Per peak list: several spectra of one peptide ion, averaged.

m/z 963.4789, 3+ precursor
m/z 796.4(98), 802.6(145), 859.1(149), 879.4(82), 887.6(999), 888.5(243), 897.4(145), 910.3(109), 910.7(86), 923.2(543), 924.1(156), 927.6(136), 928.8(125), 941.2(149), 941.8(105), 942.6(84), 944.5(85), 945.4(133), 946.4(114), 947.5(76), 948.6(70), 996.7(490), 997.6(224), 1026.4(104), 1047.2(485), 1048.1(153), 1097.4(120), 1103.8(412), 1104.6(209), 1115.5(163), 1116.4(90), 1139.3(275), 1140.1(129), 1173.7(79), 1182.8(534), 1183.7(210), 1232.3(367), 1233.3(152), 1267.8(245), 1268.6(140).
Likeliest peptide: AGLLAVSALTFAGLC[+57.0215]YFNYHDVGIC[+57.0215]R
Match confidence: 0.90
Modified residues: carbamidomethylation on C15 and carbamidomethylation on C25 | Elemental formula: C131H198N34O36S2 | Intensity explained: 59% | Bonds covered: 9 of 25
Peaks accounted for:
- 859.1: y13²⁺
- 887.6: y14²⁺
- 923.2: y15²⁺
- 996.7: y16²⁺
- 1047.2: y17²⁺
- 1103.8: y18²⁺
- 1139.3: y19²⁺
- 1182.8: y20²⁺
- 1232.3: y21²⁺
- 796.4: b9
- 897.4: b10
- 1173.7: y20-H2O²⁺
- 1115.5: b12 or y9-H2O
- 1267.8: y22²⁺ or b14-H2O

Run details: The material is from Rattus norvegicus. Spectra were acquired by CID fragmentation. MS2 resolution: low (0.5 m/z tolerance).